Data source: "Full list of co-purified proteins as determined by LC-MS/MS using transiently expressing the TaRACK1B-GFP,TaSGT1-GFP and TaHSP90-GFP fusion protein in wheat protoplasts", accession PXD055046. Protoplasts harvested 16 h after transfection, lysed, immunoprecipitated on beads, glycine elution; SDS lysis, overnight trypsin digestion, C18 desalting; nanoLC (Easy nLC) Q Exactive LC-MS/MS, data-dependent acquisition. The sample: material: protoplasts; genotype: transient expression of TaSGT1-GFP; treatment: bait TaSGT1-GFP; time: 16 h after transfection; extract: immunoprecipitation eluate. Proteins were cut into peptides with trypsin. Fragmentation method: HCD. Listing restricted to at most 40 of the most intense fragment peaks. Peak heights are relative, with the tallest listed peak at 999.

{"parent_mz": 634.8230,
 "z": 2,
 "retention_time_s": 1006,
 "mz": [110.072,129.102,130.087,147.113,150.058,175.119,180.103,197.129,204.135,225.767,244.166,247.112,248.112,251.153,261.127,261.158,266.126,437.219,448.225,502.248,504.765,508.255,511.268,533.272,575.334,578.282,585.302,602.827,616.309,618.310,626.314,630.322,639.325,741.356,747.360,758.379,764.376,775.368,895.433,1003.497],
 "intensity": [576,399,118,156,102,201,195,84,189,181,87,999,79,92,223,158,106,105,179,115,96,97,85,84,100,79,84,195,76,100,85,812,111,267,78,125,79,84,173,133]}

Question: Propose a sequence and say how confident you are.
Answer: IM(ox)IHQPSGGAGGK
How sure: 0.99
Other contenders: none

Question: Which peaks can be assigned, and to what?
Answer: 110.072 = imm. H | 129.102 = y1-H2O+ | 130.087 = y1-NH3+ | 147.113 = y1+ | 197.129 = b2-CH4SO+ | 204.135 = y2+ | 251.153 = IH internal | 261.127 = b2+ | 261.158 = y3+ | 266.126 = HQ internal | 448.225 = y10++ | 504.765 = y11++ | 511.268 = b4+ | 533.272 = y7+ | 575.334 = b5-CH4SO+ | 578.282 = y12++ | 602.827 = precursor-CH4SO++ | 626.314 = precursor-NH3++ | 630.322 = y8+ | 639.325 = b5+ | 741.356 = y9-NH3+ | 758.379 = y9+ | 895.433 = y10+